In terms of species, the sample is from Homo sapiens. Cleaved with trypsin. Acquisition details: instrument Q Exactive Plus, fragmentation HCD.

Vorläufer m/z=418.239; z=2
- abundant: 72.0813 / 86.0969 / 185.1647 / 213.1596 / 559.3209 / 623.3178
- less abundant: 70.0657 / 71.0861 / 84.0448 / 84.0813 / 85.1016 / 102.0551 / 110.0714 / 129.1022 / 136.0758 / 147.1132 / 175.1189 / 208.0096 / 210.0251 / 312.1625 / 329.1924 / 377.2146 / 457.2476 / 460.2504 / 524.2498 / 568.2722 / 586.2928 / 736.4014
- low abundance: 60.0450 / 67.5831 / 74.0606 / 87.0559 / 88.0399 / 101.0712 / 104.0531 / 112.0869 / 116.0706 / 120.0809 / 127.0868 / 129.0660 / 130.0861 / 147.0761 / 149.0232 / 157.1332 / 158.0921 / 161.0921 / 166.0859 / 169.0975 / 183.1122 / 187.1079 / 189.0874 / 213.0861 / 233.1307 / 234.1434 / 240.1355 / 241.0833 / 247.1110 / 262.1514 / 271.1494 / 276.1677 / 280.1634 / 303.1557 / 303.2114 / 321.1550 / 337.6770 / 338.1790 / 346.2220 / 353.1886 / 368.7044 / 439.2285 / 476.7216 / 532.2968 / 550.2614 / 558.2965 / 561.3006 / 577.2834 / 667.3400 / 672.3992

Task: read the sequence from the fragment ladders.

The neutral mass of the precursor (m/z 418.239, 2+) is 834.463 Da.

From a start of water plus a proton (19.018), the y ions read from the C-terminal end:
y1 175.1189: +156.1011 = R
y2 276.1677: +101.0488 = T
y3 377.2146: +101.0469 = T
y4 524.2498: +147.0352 = M(+15.99)
y5 623.3178: +99.0680 = V
y6 736.4014: +113.0836 = L/I
Interval from the last y ion to the full peptide (MH+): 99.07 = V

The matching peptide is VIVM[Oxidation]TTR; 834.463 Da is its calculated mass. The ladders do not distinguish L from I.

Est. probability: 0.99
Fragment annotation: 175.1189 -> y1+; 276.1677 -> y2+; 377.2146 -> y3+; 524.2498 -> y4+; 623.3178 -> y5+; 312.1625 -> y5++; 736.4014 -> y6+; 368.7044 -> y6++; 213.1596 -> b2+; 158.0921 -> y1-NH3+; 460.2504 -> y4-CH4SO+; 559.3209 -> y5-CH4SO+; 280.1634 -> y5-CH4SO++; 303.1557 -> y5-H2O++; 672.3992 -> y6-CH4SO+; 185.1647 -> a2+; 247.1110 -> VM[Oxidation] internal; 72.0813 -> imm(V); 74.0606 -> imm(T); 86.0969 -> imm(L/I); 104.0531 -> imm(M); 112.0869 -> imm(R-NH3)